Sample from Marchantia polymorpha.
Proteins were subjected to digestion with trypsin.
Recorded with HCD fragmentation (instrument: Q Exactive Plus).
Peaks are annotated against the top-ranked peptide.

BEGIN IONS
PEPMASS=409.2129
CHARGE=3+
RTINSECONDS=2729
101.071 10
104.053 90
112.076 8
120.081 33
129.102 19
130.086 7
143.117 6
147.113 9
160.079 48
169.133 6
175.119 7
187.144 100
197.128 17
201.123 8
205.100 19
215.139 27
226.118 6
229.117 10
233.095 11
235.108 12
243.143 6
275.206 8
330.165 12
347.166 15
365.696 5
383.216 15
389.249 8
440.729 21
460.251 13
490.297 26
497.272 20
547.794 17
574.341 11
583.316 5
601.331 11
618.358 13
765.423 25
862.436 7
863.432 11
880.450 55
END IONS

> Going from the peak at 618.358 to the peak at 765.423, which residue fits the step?
The spacing comes out at 147.065. That corresponds to phenylalanine (F), residue mass 147.068.

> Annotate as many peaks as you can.
101.071 -> immonium Q, 104.053 -> immonium M, 120.081 -> immonium F, 129.102 -> y(1)-H2O+, 130.086 -> y(1)-NH3+, 147.113 -> y(1)+, 187.144 -> int(TL-CO), 197.128 -> int(TL-H2O), 201.123 -> int(LD-CO), 205.100 -> a(2)+, 215.139 -> int(TL), 229.117 -> int(LD), 233.095 -> b(2)+, 243.143 -> int(NK), 275.206 -> y(2)+, 330.165 -> int(TLD), 383.216 -> y(6)++, 389.249 -> y(3)+, 440.729 -> y(7)++, 490.297 -> y(4)+, 497.272 -> y(8)++, 547.794 -> y(9)++, 601.331 -> y(5)-NH3+, 618.358 -> y(5)+, 765.423 -> y(6)+, 862.436 -> y(7)-H2O+, 863.432 -> y(7)-NH3+, 880.450 -> y(7)+

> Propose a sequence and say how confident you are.
MTLDFQTNKK [almost certain, 99%]